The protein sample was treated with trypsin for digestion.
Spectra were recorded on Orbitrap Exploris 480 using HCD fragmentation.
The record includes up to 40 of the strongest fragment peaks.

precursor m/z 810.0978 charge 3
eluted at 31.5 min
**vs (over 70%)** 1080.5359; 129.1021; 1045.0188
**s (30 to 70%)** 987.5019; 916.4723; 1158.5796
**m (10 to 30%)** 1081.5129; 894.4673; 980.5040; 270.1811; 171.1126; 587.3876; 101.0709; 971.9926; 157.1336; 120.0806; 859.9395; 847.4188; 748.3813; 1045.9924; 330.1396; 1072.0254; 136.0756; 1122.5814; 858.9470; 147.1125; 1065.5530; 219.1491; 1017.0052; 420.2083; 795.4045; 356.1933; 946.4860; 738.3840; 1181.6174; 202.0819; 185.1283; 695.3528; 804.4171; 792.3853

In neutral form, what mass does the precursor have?
Neutral mass = 3 × (m/z − 1.00728) = 2427.272 Da.

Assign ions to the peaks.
{"147.11": "y1", "420.21": "y4", "847.42": "y9", "946.49": "y10", "738.38": "y16²⁺", "795.40": "y17²⁺", "859.94": "y18²⁺", "916.47": "y19²⁺", "980.50": "y20²⁺", "1065.55": "y22²⁺", "1122.58": "y23²⁺", "185.13": "b2", "356.19": "b4", "129.10": "y1-H2O", "971.99": "y20-NH3²⁺", "157.13": "a2", "804.42": "p-NH3³⁺", "330.14": "internal NGGT", "101.07": "immonium Q"}

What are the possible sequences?
ALNGLQLENGGTVSKVAAAVDGSEK
Chance of being right: 99%
Lower-ranked matches: none

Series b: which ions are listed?
b2 and b4.

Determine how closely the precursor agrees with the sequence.
The calculated m/z equals 810.0941; accordingly, the error equals +4.5 ppm.

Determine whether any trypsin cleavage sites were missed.
1, after K15.

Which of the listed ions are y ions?
y1, y4, y9, y10, y16, y17, y18, y19, y20, y22 and y23.